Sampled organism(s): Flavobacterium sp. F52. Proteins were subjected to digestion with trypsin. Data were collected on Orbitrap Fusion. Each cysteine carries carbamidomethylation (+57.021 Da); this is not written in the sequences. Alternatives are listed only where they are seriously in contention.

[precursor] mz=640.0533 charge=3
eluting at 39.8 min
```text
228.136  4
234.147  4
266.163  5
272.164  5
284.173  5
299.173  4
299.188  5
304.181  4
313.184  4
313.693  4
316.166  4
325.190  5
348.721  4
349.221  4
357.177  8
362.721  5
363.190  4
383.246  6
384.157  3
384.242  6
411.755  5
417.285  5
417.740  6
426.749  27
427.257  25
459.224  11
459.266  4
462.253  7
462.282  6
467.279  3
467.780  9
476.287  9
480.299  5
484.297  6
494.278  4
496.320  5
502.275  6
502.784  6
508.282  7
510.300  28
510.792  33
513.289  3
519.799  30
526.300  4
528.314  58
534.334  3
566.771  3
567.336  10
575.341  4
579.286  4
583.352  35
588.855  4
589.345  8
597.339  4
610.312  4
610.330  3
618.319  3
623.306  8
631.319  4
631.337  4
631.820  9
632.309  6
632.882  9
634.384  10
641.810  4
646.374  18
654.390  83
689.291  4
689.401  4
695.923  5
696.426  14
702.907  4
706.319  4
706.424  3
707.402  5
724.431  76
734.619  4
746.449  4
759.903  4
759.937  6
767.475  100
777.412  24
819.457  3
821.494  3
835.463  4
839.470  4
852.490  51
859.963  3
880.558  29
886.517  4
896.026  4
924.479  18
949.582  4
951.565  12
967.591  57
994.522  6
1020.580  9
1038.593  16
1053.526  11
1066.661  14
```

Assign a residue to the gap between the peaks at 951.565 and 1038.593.
The residue matching the gap of 87.028 is serine (S), residue mass 87.032.

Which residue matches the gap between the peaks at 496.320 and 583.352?
The gap equals 87.032 and corresponds to serine (S), which has a residue mass of 87.032.

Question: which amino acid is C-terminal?
Lysine, K.

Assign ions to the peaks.
ion	m/z
int VQ	228.136
y(2)-H2O	266.163
y(2)	284.173
int QGL	299.173
b(6)-H2O^2	304.181
b(6)^2	313.184
b(7)^2	362.721
y(3)	383.246
y(7)^2	384.242
b(8)-H2O^2	417.740
b(8)^2	426.749
b(9)-H2O^2	467.279
b(9)^2	476.287
y(9)^2	484.297
y(4)	496.320
b(5)-H2O	510.300
b(10)-H2O^2	510.792
b(10)^2	519.799
b(5)	528.314
b(11)-H2O^2	567.336
y(5)	583.352
y(11)-H2O^2	588.855
y(11)-NH3^2	589.345
b(12)^2	632.882
precursor-NH3^3	634.384
y(6)	654.390
y(13)^2	695.923
b(14)-H2O^2	702.907
b(7)-H2O	706.424
b(7)-NH3	707.402
b(7)	724.431
y(14)^2	746.449
b(15)-NH3^2	759.937
y(7)	767.475
b(8)-NH3	835.463
b(8)	852.490
y(8)	880.558
b(17)^2	886.517
y(9)-H2O	949.582
b(9)	951.565
y(9)	967.591
b(10)-H2O	1020.580
b(10)	1038.593
y(10)	1066.661

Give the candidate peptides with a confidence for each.
KQGLTPVQVSILASIVHK (99%)

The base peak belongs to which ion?
The peak at m/z 767.475 belongs to y(7), i.e. the last 7 residues (LASIVHK), charge 1+.